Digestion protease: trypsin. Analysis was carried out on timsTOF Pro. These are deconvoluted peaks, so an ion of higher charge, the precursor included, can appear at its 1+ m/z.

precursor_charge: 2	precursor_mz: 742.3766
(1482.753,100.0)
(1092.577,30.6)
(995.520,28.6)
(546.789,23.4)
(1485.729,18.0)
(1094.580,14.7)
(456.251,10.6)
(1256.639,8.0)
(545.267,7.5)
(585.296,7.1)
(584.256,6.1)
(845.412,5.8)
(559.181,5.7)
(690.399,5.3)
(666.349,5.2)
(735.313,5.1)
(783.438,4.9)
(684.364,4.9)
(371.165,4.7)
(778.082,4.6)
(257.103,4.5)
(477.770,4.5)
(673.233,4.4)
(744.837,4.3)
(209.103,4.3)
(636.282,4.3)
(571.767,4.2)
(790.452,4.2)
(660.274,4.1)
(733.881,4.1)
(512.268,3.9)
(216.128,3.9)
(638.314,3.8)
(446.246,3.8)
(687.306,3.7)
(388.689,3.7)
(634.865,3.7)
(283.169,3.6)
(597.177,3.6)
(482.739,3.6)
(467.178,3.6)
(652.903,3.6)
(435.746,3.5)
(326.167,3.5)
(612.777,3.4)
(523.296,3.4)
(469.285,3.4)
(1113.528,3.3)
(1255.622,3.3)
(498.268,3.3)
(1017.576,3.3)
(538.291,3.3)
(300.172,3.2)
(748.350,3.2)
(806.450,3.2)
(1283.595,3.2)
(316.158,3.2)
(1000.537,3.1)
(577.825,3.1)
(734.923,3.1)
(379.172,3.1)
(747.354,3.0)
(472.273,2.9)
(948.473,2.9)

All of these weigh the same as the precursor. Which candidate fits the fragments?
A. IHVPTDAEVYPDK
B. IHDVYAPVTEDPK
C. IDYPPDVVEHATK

Choose C, IDYPPDVVEHATK. Tally of matched b and y ions: 0 for A, 0 for B and 9 for C.

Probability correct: 99%
Matched peaks: 456.251: y4, 498.268: y9++, 546.789: y10++, 585.296: y5, 666.349: y6-H2O, 684.364: y6, 783.438: y7, 995.520: y9, 1092.577: y10, 1255.622: y11